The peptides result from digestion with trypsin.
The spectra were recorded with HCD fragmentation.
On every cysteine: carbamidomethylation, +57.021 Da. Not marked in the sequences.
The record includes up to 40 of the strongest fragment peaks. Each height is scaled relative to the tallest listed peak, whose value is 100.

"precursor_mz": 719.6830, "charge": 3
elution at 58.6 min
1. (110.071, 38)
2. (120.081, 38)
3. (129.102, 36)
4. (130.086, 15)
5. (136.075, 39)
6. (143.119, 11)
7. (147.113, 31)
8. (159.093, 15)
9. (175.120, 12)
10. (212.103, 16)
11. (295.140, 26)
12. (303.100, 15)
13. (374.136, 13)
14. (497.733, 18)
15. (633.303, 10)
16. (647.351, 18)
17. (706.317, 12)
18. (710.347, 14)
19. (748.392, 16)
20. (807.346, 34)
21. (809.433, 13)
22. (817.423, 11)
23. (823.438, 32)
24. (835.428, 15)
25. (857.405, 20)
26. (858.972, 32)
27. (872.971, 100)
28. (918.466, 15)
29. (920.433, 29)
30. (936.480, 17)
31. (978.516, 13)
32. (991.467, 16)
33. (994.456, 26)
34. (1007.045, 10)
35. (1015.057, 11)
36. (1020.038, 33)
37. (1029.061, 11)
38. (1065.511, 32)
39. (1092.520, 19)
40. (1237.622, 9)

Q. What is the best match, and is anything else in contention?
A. RTFLETSTETALTN(deam)EWEK
Confidence in the match: 0.90

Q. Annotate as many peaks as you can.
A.
F immonium	120.081
y1-H2O	129.102
y6	807.346
b9	1065.511
y1	147.113
y7	920.433
y9	1092.520
b5	647.351
b8	936.480
y8	991.467
b6	748.392
b7	835.428
W immonium	159.093
y1-NH3	130.086
b8-H2O	918.466
y5	706.317
b7-H2O	817.423
b11	1237.622

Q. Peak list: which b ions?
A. b5, b6, b7, b8, b9 and b11.